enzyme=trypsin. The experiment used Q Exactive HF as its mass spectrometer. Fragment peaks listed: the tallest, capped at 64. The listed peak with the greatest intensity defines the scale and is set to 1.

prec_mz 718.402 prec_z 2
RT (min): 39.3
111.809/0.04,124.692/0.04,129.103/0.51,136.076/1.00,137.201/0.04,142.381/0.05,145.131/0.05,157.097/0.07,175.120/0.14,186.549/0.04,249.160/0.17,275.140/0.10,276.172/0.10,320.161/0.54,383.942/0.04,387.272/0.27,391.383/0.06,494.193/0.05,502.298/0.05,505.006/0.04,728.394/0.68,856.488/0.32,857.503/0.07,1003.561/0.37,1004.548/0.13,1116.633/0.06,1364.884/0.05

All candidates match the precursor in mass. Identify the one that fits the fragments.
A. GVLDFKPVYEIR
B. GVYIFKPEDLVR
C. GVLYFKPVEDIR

Selected: B, GVYIFKPEDLVR. In terms of matched b and y ions, the counts are 3 for A, 9 for B and 5 for C.

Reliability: high
Interpreted peaks:
- a2, 129.103
- imm. Y, 136.076
- b2, 157.097
- y1, 175.120
- int. FK, 276.172
- b3, 320.161
- y3, 387.272
- y4, 502.298
- y6, 728.394
- y7, 856.488
- y8, 1003.561
- y9, 1116.633